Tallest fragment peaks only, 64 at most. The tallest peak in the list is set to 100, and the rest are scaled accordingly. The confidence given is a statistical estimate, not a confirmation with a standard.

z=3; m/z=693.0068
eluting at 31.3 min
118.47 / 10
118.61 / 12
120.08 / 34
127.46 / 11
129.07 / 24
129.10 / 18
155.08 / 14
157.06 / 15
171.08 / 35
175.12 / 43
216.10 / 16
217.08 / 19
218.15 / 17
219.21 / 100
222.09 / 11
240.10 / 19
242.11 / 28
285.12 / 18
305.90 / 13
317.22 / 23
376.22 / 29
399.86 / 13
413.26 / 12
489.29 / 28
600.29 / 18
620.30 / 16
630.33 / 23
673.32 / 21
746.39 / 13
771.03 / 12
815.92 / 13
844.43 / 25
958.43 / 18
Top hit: AGSSSGSGVQGASAGGLAADASRR, 0.90
Modified residues: none
Formula: C80H137N31O34
Calculated mass: 2075.9944 Da
Mass error: +2.0 ppm
Intensity explained: 28%
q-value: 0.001
Organism: Mus musculus
Precursor neutral mass: 2075.999 Da
Peak identities:
175.12 y1
489.29 y4
844.43 y19^2+
129.07 b2
630.33 y14^2+
285.12 b4-H2O
216.10 b3
815.92 y18^2+
746.39 y7

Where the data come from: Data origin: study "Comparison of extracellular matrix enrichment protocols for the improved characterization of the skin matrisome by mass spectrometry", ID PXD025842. The sample material stems from Mus musculus. Skin fractionated by sequential buffers; 10 µg soluble protein or 5 mg pellet reduced, alkylated, PNGase-F deglycosylated, Lys-C/trypsin digested, C18 desalted; LC-MS/MS on Q Exactive HF. The sample: material: back skin; extract: enzymatic decellularization (phospholipase A2). Enzymatic digestion was performed using trypsin. Spectrometer: Q Exactive HF.